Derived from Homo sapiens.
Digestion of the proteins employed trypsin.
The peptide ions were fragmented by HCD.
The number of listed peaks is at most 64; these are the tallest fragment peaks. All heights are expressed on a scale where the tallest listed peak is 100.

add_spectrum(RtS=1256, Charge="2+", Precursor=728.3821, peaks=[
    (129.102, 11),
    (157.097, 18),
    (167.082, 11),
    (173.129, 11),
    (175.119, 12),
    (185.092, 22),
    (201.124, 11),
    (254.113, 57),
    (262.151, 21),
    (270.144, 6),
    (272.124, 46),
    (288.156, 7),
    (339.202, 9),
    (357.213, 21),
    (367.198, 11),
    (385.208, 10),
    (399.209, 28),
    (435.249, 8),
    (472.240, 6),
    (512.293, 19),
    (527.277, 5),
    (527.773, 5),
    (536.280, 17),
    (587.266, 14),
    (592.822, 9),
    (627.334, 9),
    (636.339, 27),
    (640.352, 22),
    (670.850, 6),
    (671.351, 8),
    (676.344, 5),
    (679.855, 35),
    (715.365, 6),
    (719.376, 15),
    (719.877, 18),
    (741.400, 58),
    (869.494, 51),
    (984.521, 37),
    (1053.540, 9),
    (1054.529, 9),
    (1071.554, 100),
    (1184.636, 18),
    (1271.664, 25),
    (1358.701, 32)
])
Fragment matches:
175.119,y1
262.151,y2
399.209,y3
512.293,y4
640.352,y5
741.400,y6
869.494,y7
435.249,y7++
984.521,y8
1071.554,y9
536.280,y9++
1184.636,y10
592.822,y10++
1271.664,y11
636.339,y11++
1358.701,y12
679.855,y12++
185.092,b2
272.124,b3
385.208,b4
472.240,b5
587.266,b6
715.365,b7
1053.540,y9-H2O
1054.529,y9-NH3
527.277,y9-H2O++
527.773,y9-NH3++
627.334,y11-H2O++
670.850,y12-H2O++
167.082,b2-H2O
254.113,b3-H2O
367.198,b4-H2O
157.097,a2
357.213,a4
719.376,p-H2O++
173.129,internal-SL-CO
201.124,internal-SL
270.144,internal-SSL-H2O
288.156,internal-SSL
671.351,y12-H2O++ isotope
719.877,p-H2O++ isotope
Rank 1: PSSLSDKTQLHSR [almost certain]
Elemental formula: C60H102N20O22; Monoisotopic mass: 1454.7478 Da; Precursor mass error: +1.3 ppm; Share of listed intensity explained: 97%; Cleavages seen: 12 of 12; Protein's organism: Homo sapiens; Precursor neutral mass: 1454.750 Da; Order taken from the database: none